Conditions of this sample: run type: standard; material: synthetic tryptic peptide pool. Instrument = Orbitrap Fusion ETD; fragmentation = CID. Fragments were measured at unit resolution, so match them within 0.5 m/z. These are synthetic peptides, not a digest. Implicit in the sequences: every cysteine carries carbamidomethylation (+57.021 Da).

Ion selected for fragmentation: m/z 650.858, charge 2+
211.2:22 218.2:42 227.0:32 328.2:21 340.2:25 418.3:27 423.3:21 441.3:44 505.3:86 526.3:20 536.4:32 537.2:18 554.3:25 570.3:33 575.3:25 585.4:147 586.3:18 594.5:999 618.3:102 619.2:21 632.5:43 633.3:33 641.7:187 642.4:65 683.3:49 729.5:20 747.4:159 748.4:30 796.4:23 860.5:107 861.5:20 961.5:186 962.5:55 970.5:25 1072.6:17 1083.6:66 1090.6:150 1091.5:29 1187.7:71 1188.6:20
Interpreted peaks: y2 +AK = 218.2, y4 +AE = 418.3, y5 +S = 505.3, y6 +L = 618.3, y7 +E = 747.4, y8 +L = 860.5, y9 +T = 961.5, y10 +E = 1090.6, y11 +P = 1187.7, y11(2+) = 594.5, b2 +IP = 211.2, b3 +E = 340.2, b4 +T = 441.3, b5 +L = 554.3, b6 +E = 683.3, b7 +L = 796.4, b10 +SAE = 1083.6, y7-18 = 729.5, y10-18 = 1072.6, y11-18(2+) = 585.4, b4-18 = 423.3, b5-18 = 536.4, a5 = 526.3, prec-18(2+) = 641.7, y6 M+1 = 619.2, y7 M+1 = 748.4, y8 M+1 = 861.5, y9 M+1 = 962.5, y10 M+1 = 1091.5, y11 M+1 = 1188.6
Best candidate: IPETLELSAEAK
Match probability: 99%
PTMs: none; Formula: C57H97N13O21; Calculated mass: 1299.6922 Da; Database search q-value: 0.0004; Precursor neutral mass: 1299.701 Da; Specificity: one end was not made by the enzyme